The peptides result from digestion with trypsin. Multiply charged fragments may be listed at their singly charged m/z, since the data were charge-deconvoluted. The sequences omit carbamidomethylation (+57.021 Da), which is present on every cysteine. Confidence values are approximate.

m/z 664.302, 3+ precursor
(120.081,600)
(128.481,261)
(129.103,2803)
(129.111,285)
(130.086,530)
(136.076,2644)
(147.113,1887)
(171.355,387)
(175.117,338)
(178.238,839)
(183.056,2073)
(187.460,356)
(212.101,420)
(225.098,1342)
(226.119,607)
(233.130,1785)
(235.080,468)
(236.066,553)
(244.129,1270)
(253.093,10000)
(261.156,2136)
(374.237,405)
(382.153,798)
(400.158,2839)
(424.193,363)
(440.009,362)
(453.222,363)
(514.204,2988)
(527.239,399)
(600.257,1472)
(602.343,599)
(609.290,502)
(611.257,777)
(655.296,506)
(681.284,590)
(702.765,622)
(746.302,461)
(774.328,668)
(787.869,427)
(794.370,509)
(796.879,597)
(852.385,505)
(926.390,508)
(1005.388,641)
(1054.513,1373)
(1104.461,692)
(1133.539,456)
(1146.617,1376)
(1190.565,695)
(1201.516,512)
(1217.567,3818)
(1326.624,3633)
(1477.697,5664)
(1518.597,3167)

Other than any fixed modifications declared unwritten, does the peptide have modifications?
No, none.

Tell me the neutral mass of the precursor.
1989.884 Da, the result of (m/z minus 1.00728) times 3.

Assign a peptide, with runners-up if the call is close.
{"DHFNPYYDEAHEVLNK": "confident, 99%"}

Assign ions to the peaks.
m/z 147.113: y1
m/z 261.156: y2
m/z 374.237: y3
m/z 602.343: y5
m/z 1054.513: y9
m/z 1217.567: y10
m/z 609.290: y10²⁺
m/z 1477.697: y12
m/z 253.093: b2
m/z 400.158: b3
m/z 514.204: b4
m/z 611.257: b5
m/z 774.328: b6
m/z 1518.597: b12
m/z 129.103: y1-H2O
m/z 130.086: y1-NH3
m/z 244.129: y2-NH3
m/z 787.869: y13-NH3²⁺
m/z 235.080: b2-H2O
m/z 382.153: b3-H2O
m/z 225.098: a2
m/z 212.101: int NP
m/z 120.081: imm. F
m/z 136.076: imm. Y

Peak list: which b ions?
b2, b3, b4, b5, b6 and b12.

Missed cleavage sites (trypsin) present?
Missed cleavages: none.

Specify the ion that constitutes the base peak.
At m/z 253.093: b2, corresponding to the first 2 residues (DH), charge 1+.

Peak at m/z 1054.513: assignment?
Identity of m/z 1054.513: y9 - the last 9 residues (DEAHEVLNK), charge 1+.